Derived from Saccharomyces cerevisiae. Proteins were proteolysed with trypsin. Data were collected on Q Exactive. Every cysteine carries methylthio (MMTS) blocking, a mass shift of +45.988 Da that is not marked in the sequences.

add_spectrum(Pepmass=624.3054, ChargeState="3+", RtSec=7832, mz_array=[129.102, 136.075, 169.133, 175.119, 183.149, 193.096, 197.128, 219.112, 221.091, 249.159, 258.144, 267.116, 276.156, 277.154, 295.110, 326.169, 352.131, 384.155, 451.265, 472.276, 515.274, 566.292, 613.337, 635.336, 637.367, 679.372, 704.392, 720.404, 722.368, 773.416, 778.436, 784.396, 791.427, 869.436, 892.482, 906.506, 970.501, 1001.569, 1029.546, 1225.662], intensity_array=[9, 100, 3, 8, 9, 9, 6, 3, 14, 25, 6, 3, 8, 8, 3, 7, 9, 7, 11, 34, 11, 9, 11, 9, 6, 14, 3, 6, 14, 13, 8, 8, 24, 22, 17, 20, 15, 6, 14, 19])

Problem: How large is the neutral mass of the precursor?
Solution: Take the m/z, subtract 1.00728, multiply what remains by 3, and you get 1869.894 Da.

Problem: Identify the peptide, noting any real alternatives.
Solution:
1. YGYMMPVHNVIDIYR [99%]

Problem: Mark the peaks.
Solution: 136.075 (Y immonium), 169.133 (int PV-CO), 175.119 (y1), 193.096 (a2), 197.128 (int PV), 221.091 (b2), 249.159 (int IY-CO), 267.116 (int YM-CO), 277.154 (int IY), 295.110 (int YM), 352.131 (int GYM), 384.155 (b3), 451.265 (y3), 515.274 (y8++), 566.292 (y4), 613.337 (y10++), 679.372 (y5), 778.436 (y6), 892.482 (y7), 1029.546 (y8), 1225.662 (y10)
Apparently also in the isolation window: KLYLEGSPIFSYPVEK (3+, m/z 624.01): 276.156 (y2), 472.276 (y4), 635.336 (y5), 704.392 (b6), 722.368 (y6), 791.427 (b7), 869.436 (y7), 1001.569 (b9)